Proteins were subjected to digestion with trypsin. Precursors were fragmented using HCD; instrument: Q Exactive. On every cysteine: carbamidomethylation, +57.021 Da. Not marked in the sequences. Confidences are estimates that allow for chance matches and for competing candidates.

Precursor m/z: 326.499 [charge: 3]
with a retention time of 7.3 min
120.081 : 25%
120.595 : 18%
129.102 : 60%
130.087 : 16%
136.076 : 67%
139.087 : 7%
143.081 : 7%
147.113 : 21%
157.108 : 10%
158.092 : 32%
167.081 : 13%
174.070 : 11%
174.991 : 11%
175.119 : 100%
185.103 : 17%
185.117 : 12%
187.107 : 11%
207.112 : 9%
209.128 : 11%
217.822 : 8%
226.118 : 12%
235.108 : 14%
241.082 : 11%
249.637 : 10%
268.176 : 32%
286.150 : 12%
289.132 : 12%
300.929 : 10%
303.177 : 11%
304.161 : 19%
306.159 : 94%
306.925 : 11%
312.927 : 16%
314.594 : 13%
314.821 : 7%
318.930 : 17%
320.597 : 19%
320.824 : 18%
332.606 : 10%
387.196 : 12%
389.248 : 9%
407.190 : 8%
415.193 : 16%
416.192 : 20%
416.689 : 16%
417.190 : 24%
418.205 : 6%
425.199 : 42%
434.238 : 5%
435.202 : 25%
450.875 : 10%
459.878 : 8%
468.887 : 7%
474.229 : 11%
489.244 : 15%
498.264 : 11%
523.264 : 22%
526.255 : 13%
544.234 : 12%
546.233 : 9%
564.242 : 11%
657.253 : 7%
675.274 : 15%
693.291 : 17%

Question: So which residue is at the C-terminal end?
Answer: Arginine (R)

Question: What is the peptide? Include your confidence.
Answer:
1. KREEEMR: 99%

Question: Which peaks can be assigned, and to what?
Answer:
ion	m/z
y1-H2O	157.108
y1-NH3	158.092
y1	175.119
b2-NH3	268.176
int(RE)	286.150
y2-NH3	289.132
y2	306.159
parent-NH3+++	320.824
int(REE)	415.193
y6-H2O++	416.192
y6-NH3++	416.689
y3-H2O	417.190
y6++	425.199
y3	435.202
parent++	489.244
b4-NH3	526.255
int(REEE)	544.234
y4-H2O	546.233
y4	564.242
y5-H2O	675.274
y5	693.291

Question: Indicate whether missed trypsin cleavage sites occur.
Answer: The number of missed sites is 2: after K1 and R2.

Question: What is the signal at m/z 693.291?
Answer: The peak at m/z 693.291 is the ion y5, which here means the last 5 residues (EEEMR), charge 1+.

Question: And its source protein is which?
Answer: Transmembrane emp24 domain-containing protein 10 (Tmed10, Q9D1D4), residues 170 to 176.